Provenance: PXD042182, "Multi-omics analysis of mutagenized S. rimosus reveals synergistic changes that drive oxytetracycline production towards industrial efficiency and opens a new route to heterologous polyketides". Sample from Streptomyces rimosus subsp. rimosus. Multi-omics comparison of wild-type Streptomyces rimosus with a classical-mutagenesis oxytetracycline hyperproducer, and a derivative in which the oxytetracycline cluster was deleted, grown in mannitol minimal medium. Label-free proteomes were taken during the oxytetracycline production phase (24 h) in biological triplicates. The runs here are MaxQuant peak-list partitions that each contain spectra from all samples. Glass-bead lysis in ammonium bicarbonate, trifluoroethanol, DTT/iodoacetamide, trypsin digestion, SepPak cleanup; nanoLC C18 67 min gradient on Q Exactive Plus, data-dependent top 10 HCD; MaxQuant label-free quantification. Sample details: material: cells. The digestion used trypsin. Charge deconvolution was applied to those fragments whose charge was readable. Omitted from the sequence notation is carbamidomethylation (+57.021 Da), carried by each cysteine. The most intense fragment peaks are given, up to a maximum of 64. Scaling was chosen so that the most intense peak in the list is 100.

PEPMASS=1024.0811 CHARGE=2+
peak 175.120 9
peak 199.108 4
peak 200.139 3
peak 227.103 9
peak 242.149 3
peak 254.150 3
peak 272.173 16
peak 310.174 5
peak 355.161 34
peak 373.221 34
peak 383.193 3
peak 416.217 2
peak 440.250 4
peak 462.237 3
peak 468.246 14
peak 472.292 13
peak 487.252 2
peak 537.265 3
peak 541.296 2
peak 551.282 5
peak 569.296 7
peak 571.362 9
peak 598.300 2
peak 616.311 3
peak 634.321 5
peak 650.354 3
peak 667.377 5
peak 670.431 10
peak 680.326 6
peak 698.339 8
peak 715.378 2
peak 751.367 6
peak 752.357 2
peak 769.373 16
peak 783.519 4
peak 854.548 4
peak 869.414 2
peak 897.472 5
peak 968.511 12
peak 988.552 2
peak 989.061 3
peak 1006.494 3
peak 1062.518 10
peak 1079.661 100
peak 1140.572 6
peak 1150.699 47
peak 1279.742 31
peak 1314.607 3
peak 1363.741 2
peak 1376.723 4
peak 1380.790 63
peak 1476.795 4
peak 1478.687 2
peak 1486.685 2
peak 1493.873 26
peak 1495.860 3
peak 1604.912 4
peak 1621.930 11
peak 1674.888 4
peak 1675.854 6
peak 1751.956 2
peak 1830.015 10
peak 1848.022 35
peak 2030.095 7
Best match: AKPEQLTEAPQALVVVPTR [firm]
PTMs: none
Formula: C91H155N25O28
Monoisotopic mass: 2046.1473 Da
Precursor mass error: +0.2 ppm
Explained intensity: 79%
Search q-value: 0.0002
From protein: RNA helicase (cshA, A0ABY3Z3Z7)
Location: 41-59
Order not fixed by the main ion series: P3-E4, P10-Q11, P17-T18
Peak annotations: y(1) (175.120), int PT (199.108), b(2) (200.139), int PE (227.103), int QL (242.149), int PEQ (355.161), y(3) (373.221), int PEQL (468.246), y(4) (472.292), b(5)-NH3 (537.265), int PEQLT (569.296), y(5) (571.362), b(6)-NH3 (650.354), b(6) (667.377), y(6) (670.431), int PEQLTE (698.339), y(7) (783.519), y(8) (854.548), b(8) (897.472), b(9) (968.511), y(18)^2 (988.552), y(18)^2 13C (989.061), y(10) (1079.661), y(11) (1150.699), y(12) (1279.742), y(13) (1380.790), b(14) (1476.795), y(14) (1493.873), y(15)-NH3 (1604.912), y(15) (1621.930), y(17)-H2O (1830.015), y(17) (1848.022)